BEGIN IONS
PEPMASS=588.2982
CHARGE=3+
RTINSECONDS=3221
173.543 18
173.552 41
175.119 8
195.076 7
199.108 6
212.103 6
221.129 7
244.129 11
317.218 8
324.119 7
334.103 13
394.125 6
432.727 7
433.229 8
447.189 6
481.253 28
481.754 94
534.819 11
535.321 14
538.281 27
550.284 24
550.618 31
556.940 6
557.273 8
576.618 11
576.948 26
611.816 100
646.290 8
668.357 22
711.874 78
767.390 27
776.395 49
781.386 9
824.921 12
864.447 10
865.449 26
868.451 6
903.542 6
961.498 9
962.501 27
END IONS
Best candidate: NPESLFLLEEMRER (0.99)
Modified residues: none
Molecular formula: C76H123N21O25S
Theoretical neutral mass: 1761.8720 Da
Mass error: +0.5 ppm
Intensity explained: 48%
Bond coverage: 7 of 13
Species: Mus musculus
Measured neutral mass: 1761.873 Da
Peak assignments: 175.119 is y1; 195.076 is b2-17; 212.103 is b2; 324.119 is b3-17; 538.281 is y8^2+; 550.284 is y13^3+; 550.618 is y13^3+ isotope; 611.816 is y9^2+; 668.357 is y10^2+; 711.874 is y11^2+; 767.390 is y12-18^2+; 776.395 is y12^2+; 824.921 is y13^2+

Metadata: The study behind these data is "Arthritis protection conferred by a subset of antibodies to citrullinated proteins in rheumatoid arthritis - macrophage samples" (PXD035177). The biological source of the sample is Mus musculus. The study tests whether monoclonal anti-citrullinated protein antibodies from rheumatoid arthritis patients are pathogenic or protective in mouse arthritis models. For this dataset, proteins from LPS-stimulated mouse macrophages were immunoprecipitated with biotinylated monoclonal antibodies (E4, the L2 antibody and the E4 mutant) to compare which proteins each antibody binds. Digested with trypsin. Mass spectrometer: Orbitrap Fusion Lumos. Fragmentation method: HCD.